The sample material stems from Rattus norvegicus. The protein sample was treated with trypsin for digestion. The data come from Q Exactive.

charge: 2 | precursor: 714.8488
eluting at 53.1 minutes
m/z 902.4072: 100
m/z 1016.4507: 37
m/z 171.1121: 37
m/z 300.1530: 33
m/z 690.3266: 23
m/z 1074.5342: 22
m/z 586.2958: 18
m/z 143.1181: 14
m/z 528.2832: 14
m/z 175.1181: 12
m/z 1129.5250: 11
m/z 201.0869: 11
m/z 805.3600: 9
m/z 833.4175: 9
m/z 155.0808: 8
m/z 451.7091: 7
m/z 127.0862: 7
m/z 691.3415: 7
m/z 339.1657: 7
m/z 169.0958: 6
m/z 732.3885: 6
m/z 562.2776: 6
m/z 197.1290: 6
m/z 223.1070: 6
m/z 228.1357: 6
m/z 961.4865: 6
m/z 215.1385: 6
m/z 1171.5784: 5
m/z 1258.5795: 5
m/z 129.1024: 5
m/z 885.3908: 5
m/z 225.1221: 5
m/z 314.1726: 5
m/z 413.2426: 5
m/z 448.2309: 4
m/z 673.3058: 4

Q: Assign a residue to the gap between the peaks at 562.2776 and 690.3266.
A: Subtraction gives 128.0490, which matches the residue mass of glutamine (Q) (128.0586).

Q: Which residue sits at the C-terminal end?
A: R = arginine.

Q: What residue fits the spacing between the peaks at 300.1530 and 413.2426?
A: The step is 113.0896; leucine or isoleucine (L/I) has residue mass 113.0841 and matches it.

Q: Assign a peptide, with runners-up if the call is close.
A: VAELNPDQNC[+57.0215]IR
Estimated probability: 99%

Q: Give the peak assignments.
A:
ion	m/z
a2	143.1181
b2	171.1121
y1	175.1181
int. AE	201.0869
b3	300.1530
b4	413.2426
y3	448.2309
y7++	451.7091
y4	562.2776
y5-NH3	673.3058
y5	690.3266
y6	805.3600
y7-NH3	885.3908
y7	902.4072
y8	1016.4507
y9	1129.5250
y10	1258.5795

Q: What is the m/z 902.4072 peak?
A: m/z 902.4072 corresponds to y7, i.e. the last 7 residues (PDQNCIR), charge 1+.

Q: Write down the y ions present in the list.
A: y1, y3, y4, y5, y6, y7, y8, y9 and y10.

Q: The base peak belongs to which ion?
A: Identity of m/z 902.4072: y7 - the last 7 residues (PDQNCIR), charge 1+.

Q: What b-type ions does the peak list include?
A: b2, b3 and b4.